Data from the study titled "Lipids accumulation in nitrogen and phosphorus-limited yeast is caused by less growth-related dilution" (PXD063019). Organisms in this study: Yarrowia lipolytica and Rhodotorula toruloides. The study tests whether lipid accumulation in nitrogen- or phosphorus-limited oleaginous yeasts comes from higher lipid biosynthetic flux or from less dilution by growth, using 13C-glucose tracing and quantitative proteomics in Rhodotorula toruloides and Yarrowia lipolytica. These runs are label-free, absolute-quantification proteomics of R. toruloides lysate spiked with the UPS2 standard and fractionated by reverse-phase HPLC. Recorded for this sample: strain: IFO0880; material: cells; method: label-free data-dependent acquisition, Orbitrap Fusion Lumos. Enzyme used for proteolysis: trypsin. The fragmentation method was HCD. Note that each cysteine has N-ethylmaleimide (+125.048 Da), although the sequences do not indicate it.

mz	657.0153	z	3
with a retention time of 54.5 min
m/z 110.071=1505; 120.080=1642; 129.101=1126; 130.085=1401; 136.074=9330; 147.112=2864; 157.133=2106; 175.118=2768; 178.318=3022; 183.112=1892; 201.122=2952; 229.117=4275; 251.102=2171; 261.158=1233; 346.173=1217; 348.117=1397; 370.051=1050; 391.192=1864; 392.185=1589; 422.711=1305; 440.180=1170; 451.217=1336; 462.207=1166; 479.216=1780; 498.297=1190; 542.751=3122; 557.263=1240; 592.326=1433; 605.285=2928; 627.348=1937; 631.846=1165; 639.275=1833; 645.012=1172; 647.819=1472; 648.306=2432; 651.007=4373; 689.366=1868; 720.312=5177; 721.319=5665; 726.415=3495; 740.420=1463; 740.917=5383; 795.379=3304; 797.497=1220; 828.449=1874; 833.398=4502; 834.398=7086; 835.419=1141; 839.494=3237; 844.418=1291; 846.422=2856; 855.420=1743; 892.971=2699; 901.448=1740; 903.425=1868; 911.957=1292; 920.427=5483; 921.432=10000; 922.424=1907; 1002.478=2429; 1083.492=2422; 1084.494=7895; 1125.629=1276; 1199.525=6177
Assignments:
y1 147.112
y6 592.326
y8 844.418
y8++ 422.711
y9 901.448
y9++ 451.217
y10 1002.478
b4 498.297
b5 627.348
b6 726.415
b7 839.494
b10 1125.629
b11++ 631.846
b12++ 689.366
b16++ 855.420
b17++ 911.957
y1-H2O 129.101
y1-NH3 130.085
y11-NH3++ 557.263
b16-H2O++ 846.422
parent-H2O+++ 651.007
imm H 110.071
Suggested sequence: RLIDEVLQTGHDGSSTIK 99%
Chemical formula: C83H141N25O30 | Monoisotopic mass: 1968.0276 Da | Mass error: -1.8 ppm | Share of listed intensity explained: 24% | Bonds covered: 11 of 17 | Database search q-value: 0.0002 | Measured neutral mass: 1968.024 Da | Order not fixed by the main ion series: R1-D4, G13-T16